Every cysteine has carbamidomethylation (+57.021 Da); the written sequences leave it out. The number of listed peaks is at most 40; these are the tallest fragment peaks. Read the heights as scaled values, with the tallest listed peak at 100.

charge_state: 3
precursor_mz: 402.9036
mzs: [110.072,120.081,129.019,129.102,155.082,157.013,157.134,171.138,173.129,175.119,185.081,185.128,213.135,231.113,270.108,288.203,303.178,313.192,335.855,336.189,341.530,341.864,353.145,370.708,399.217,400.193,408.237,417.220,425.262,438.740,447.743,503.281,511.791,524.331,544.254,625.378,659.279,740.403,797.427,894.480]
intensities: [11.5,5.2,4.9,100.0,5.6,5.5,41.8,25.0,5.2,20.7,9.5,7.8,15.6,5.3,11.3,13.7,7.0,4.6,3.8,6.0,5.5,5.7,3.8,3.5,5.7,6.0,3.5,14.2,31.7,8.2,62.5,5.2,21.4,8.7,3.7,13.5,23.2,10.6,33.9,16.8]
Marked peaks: {"y1 +R": 175.12, "y2 +L": 288.20, "y3 +H": 425.26, "y3++": 213.14, "y4 +V": 524.33, "y5 +T": 625.38, "y5++": 313.19, "y6 +D": 740.40, "y6++": 370.71, "y7 +G": 797.43, "y7++": 399.22, "y8 +P": 894.48, "y8++": 447.74, "y9++ +K": 511.79, "y9+++": 341.53, "b2 +AI": 185.13, "y3-NH3": 408.24, "y8-H2O++": 438.74, "y9-NH3++": 503.28, "a2": 157.13, "int PG": 155.08, "int PGD": 270.11, "Imm-H": 110.07, "y9+++ isotope": 341.86}
Rank 1: AIKPGDTVHLR
Confidence: confident, 99%
Alternatives: n/a
Elemental formula: C53H91N17O15; Intensity explained: 62%; Bonds covered: 9 of 10; Protein match: Copper chaperone PCu(A)C (C7S16_1504, A0AAW9D1D1); Neutral mass: 1205.689 Da; Order taken from the database: A1-I2

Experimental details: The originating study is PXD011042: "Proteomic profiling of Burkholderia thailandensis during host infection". Organisms in this study: Homo sapiens and Burkholderia thailandensis. Sample details: extract: total lysate (input); fraction: gel band 9. Enzyme: trypsin. MS/MS acquired on Q Exactive.